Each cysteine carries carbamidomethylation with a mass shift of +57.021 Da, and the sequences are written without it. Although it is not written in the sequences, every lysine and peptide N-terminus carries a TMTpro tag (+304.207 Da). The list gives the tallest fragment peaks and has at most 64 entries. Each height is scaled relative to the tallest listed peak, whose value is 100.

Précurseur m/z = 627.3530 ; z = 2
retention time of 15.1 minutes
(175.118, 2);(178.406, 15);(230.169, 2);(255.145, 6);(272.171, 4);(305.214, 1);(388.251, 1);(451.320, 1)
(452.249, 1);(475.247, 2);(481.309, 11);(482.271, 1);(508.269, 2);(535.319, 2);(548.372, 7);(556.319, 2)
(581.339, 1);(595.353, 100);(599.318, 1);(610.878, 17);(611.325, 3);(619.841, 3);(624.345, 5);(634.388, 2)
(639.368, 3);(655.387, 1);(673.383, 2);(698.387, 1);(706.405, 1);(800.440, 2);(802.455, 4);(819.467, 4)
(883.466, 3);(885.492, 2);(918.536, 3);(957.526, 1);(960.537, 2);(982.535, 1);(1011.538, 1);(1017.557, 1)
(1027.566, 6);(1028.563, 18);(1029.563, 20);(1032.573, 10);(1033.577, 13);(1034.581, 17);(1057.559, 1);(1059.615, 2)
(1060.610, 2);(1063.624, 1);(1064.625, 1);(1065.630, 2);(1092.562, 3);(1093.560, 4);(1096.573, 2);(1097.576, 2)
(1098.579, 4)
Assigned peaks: y1 +R = 175.118 | y2 +P = 272.171 | y5 +GQV = 556.319 | y6 +V = 655.387 | y7 +F = 802.455 | b1 +M[Oxidation] = 452.249 | b2 +F = 599.318 | b3 +V = 698.387 | b5 +GQ = 883.466 | b6 +V = 982.535 | y2-NH3 = 255.145 | y4-NH3 = 482.271 | b2-CH4SO = 535.319 | b3-CH4SO = 634.388 | b5-CH4SO = 819.467 | b6-CH4SO = 918.536 | p-CH4SO++ = 595.353 | intact tag = 305.214
Best hit: M[Oxidation]FVGQVPR - 90%
Chemical formula: C50[13C]7H93N13[15N]2O14S
Monoisotopic mass: 1252.6923 Da
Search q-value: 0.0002
Source protein: CUGBP Elav-like family member 1 (CELF1, Q92879)
Protein positions: 18-25
Species: Homo sapiens
Order not shown by the fragments: G4-Q5

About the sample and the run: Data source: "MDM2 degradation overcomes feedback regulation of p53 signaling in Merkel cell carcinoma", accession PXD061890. Organism(s): Homo sapiens. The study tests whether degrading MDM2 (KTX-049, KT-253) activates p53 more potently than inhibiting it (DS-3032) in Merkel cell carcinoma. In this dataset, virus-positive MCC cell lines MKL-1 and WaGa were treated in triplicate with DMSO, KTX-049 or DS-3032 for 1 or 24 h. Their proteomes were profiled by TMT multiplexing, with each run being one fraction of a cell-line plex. The proteins underwent trypsin digestion. The instrument in this experiment was Orbitrap Fusion Lumos; ions were fragmented by HCD.